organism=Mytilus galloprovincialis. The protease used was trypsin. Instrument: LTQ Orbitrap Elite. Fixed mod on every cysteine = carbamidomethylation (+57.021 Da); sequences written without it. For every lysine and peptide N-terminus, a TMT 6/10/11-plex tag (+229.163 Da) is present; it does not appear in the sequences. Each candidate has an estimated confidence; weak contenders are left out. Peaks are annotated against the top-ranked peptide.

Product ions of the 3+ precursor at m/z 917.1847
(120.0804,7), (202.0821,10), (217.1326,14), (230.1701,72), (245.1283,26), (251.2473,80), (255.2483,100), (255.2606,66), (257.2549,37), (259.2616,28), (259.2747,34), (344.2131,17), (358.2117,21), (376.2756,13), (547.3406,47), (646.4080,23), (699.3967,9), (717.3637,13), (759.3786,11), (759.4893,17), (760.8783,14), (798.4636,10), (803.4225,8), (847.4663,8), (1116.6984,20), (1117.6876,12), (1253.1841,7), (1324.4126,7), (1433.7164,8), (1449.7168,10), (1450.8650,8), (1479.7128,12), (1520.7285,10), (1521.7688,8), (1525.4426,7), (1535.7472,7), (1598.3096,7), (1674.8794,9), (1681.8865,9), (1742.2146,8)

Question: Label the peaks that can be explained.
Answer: {"y1": 376.2756, "y3": 547.3406, "y4": 646.4080, "y5": 759.4893, "y8": 1116.6984, "b1": 344.2131, "b5": 759.3786, "b9": 1433.7164, "b9++": 717.3637, "b10++": 760.8783, "IPF internal": 358.2117, "imm. F": 120.0804, "whole tag": 230.1701}

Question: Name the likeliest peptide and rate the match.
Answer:
1. NVNSDKSDDSIPFLLVGNK (near certain, 99%)